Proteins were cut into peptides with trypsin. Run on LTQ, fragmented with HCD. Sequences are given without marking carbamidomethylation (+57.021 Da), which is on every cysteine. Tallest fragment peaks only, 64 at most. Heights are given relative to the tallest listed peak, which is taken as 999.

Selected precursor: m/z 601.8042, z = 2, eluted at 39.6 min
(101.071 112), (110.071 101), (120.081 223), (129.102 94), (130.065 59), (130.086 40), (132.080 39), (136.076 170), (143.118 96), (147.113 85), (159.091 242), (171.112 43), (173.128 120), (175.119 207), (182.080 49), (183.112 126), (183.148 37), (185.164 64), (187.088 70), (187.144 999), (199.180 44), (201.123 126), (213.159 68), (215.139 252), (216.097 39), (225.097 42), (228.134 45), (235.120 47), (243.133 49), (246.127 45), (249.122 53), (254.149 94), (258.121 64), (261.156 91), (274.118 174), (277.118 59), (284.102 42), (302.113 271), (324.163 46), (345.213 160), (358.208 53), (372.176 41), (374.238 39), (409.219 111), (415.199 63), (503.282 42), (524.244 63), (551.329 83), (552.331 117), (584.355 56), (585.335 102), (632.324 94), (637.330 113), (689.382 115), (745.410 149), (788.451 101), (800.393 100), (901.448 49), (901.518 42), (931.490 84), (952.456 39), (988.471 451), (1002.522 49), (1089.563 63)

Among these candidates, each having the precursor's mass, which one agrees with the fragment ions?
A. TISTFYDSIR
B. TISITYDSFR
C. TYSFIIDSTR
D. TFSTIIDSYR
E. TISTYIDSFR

The answer is E. Matching the b and y ions to the spectrum gives 5 for A, 6 for B, 1 for C, 2 for D and 8 for E.

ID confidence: 99%
Fragment ions: 175.119 -> y1, 409.219 -> y3, 524.244 -> y4, 637.330 -> y5, 800.393 -> y6, 901.448 -> y7, 988.471 -> y8, 215.139 -> b2, 187.144 -> a2, 120.081 -> F immonium, 136.076 -> Y immonium
Likely also present: LSAWIEEINK (2+), giving 147.113 -> y1, 201.123 -> b2, 261.156 -> y2, 374.238 -> y3, 503.282 -> y4, 632.324 -> y5, 745.410 -> y6, 931.490 -> y7, 1002.522 -> y8, 1089.563 -> y9